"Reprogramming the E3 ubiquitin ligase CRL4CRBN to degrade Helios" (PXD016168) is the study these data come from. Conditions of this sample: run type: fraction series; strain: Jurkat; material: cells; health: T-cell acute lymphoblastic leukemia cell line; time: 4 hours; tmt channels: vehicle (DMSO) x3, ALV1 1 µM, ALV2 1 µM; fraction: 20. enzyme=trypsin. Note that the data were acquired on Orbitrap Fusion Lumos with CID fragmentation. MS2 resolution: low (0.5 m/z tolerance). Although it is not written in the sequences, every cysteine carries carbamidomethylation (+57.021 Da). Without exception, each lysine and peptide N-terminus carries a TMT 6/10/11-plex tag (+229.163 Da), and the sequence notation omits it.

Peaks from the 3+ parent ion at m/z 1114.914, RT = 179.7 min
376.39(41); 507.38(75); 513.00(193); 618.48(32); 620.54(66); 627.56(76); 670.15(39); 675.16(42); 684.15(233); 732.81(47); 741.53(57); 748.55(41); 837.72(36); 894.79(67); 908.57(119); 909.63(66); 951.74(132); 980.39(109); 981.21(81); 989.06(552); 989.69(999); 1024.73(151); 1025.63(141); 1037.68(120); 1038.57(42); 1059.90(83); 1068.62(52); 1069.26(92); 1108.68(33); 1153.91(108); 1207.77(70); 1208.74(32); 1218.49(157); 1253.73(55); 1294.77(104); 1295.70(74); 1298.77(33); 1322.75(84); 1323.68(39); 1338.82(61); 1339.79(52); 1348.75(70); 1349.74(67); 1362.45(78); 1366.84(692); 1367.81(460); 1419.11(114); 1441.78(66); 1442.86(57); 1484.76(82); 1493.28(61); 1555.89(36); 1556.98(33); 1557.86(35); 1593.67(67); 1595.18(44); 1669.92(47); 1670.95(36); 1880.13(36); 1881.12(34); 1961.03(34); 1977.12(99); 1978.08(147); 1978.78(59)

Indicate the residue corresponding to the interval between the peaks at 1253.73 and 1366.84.
Delta = 113.11; match: leucine or isoleucine (L/I) (residue mass 113.08).

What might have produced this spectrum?
  ERPEAPDQTLPPLNNFSVAECQLMK	99%

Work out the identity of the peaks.
| m/z | ion |
|---|---|
| 376.39 | y1 +K |
| 507.38 | y2 +M |
| 620.54 | y3 +L |
| 748.55 | y4 +Q |
| 908.57 | y5 +C |
| 1037.68 | y6 +E |
| 1108.68 | y7 +A |
| 1207.77 | y8 +V |
| 1294.77 | y9 +S |
| 1441.78 | y10 +F |
| 1555.89 | y11 +N |
| 1669.92 | y12 +N |
| 1880.13 | y14 +PL |
| 1977.12 | y15 +P |
| 989.06 | y15++ |
| 741.53 | b4 |
| 909.63 | b6 +AP |
| 1024.73 | b7 +D |
| 513.00 | b7++ |
| 1253.73 | b9 +QT |
| 627.56 | b9++ |
| 1366.84 | b10 +L |
| 684.15 | b10++ |
| 837.72 | b13++ +PPL |
| 894.79 | b14++ +N |
| 951.74 | b15++ +N |
| 1068.62 | b17++ +FS |
| 1153.91 | b19++ +VA |
| 1218.49 | b20++ +E |
| 1362.45 | b22++ +CQ |
| 1419.11 | b23++ +L |
| 980.39 | y15-H2O++ |
| 1348.75 | b10-H2O |
| 1059.90 | b17-H2O++ |
| 1338.82 | a10 |
| 1038.57 | y6 M+1 |
| 1295.70 | y9 M+1 |
| 1367.81 | b10 M+1 |
| 1442.86 | y10 M+1 |
| 1556.98 | y11 M+1 |
| 1670.95 | y12 M+1 |
| 1881.12 | y14 M+1 |
| 1978.08 | y15 M+1 |

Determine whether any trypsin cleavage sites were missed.
Count: 0.